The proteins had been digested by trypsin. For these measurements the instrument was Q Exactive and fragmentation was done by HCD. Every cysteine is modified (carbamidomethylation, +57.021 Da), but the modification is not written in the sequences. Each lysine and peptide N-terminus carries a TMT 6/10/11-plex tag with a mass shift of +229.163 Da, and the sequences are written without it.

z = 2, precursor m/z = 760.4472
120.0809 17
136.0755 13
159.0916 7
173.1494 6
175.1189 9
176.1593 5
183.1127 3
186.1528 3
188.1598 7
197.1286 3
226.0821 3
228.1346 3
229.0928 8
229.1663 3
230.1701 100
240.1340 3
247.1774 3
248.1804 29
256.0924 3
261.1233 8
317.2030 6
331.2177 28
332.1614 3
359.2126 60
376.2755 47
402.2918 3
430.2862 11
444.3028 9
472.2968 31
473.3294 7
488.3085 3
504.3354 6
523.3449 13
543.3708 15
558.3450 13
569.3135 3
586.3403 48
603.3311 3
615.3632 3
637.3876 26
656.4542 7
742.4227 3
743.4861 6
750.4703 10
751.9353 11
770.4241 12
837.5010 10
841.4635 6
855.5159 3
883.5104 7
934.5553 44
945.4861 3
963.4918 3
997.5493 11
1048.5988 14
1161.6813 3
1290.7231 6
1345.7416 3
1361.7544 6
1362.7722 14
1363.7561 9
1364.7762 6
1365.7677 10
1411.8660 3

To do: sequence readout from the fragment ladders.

The precursor appears at m/z 760.4472 with charge 2+; its neutral mass is 1518.880 Da.

y ladder, starting at 19.018 for water plus a proton, read from the C-terminus:
y1 376.2755: +357.2577 = K(+229.16)
y2 523.3449: +147.0694 = F
y3 637.3876: +114.0427 = N
y4 750.4703: +113.0827 = L/I
y5 837.5010: +87.0307 = S
y6 934.5553: +97.0543 = P
y7 1048.5988: +114.0435 = N
y8 1161.6813: +113.0825 = L/I
Difference between MH+ and the last y ion: 358.21 = E with the terminal +229.16

b-ion ladder, read starting at the N-terminus, from a single proton (1.007):
b1 359.2126: +358.2053 = E with the terminal +229.16
b2 472.2968: +113.0842 = L/I
b3 586.3403: +114.0435 = N
b5 770.4241: +184.0838 = possibly P + S (order not shown)
b6 883.5104: +113.0863 = L/I
b7 997.5493: +114.0389 = N
Mass difference, last b ion to MH+ minus H2O: 504.33 = possibly F + K(+229.16) (order not shown)

The peptide in the match is ELNPSLNFK, at 1518.881 Da by calculation. Telling L from I takes more than these masses.

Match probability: 99%
Marked peaks: imm. F 120.0809, int. LN 228.1346, tag ion 230.1701, a1 331.2177, b1 359.2126, y1 376.2755, a2 444.3028, b2 472.2968, y2 523.3449, a3 558.3450, b3-17 569.3135, b3 586.3403, y3 637.3876, y4 750.4703, parent-17^2 751.9353, b5 770.4241, y5 837.5010, a6 855.5159, b6 883.5104, y6 934.5553, b7 997.5493, y7 1048.5988, y8 1161.6813